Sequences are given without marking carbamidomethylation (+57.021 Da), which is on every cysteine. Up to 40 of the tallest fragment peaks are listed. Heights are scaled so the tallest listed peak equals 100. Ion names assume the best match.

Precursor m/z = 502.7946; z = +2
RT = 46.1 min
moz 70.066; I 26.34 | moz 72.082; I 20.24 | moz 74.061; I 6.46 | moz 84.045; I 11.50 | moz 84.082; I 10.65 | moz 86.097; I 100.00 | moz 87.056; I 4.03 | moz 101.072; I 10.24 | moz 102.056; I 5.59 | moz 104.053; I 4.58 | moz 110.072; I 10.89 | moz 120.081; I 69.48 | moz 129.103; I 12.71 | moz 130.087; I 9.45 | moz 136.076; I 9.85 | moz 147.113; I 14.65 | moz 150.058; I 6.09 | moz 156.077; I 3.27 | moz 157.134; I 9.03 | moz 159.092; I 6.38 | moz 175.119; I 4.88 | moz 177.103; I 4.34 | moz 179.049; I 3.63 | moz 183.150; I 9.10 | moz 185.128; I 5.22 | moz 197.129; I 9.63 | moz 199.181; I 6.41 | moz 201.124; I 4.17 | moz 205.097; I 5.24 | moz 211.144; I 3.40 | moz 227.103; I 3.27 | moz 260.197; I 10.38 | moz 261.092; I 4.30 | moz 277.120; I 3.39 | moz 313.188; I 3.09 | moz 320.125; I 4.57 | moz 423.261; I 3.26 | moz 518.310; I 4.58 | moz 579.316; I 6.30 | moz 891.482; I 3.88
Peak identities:
y1 +K 147.113
y2 +L 260.197
y5 +FGD 579.316
y8 +AQI 891.482
b2 +IA 185.128
b3 +Q 313.188
y1-H2O 129.103
y1-NH3 130.087
a2 157.134
int(FG-CO) 177.103
int(FG) 205.097
int(FGD) 320.125
imm. Q-NH3 84.045
imm. K-NH3 84.082
imm. L/I 86.097
imm. Q 101.072
imm. F 120.081
Ranking:
- IAQIFGDLK (almost certain, 99%)
Calculated monoisotopic mass: 1003.5702 Da
Explained intensity: 64%
Bonds covered: 6 of 8
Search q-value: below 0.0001
Order not shown by the fragments: F5-D7

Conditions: The proteins were cleaved with trypsin. Precursors were fragmented using HCD.